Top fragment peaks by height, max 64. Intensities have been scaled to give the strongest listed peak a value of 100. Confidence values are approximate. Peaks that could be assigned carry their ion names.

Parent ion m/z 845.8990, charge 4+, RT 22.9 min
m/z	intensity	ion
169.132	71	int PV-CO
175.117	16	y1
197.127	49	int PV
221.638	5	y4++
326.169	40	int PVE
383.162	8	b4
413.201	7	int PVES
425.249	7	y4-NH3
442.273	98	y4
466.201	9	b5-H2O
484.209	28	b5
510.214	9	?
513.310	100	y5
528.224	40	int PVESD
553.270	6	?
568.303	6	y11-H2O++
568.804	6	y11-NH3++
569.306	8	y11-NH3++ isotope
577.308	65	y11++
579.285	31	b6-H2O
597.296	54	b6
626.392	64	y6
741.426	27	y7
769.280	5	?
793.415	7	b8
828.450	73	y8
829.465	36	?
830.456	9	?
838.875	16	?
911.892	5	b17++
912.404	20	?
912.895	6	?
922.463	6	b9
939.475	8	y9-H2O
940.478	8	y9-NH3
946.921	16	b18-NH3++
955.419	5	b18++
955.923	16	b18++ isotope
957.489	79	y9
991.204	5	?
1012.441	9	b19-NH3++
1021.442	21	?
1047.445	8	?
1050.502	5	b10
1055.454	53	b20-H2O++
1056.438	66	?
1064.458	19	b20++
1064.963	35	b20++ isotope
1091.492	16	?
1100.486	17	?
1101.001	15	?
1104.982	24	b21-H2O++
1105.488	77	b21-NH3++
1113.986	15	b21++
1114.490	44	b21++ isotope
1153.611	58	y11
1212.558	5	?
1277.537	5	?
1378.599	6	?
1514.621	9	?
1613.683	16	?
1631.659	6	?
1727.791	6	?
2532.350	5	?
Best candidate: SGTHTLPVEQGDMQGHFSMSVPVESDIAPVAR via the M+1 peak 65%; or SGTHTLPVEQ(deam)GDMQGHFSMSVPVESDIAPVAR 15%; or SGTHTLPVEQGDMQ(deam)GHFSMSVPVESDIAPVAR 10%
Organism: Bos taurus

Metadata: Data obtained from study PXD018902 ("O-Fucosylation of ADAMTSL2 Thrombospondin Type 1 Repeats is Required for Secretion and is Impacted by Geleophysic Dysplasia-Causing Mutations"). Sampled organism(s): Mus musculus. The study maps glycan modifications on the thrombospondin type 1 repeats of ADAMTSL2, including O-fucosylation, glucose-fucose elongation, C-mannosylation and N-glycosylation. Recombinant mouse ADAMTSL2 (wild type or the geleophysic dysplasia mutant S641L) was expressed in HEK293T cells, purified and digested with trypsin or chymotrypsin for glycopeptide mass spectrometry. Sample details: strain: HEK293T (expression host); material: purified recombinant ADAMTSL2-Myc-6xHis protein. The digesting enzyme was trypsin. Acquired on Q Exactive with HCD.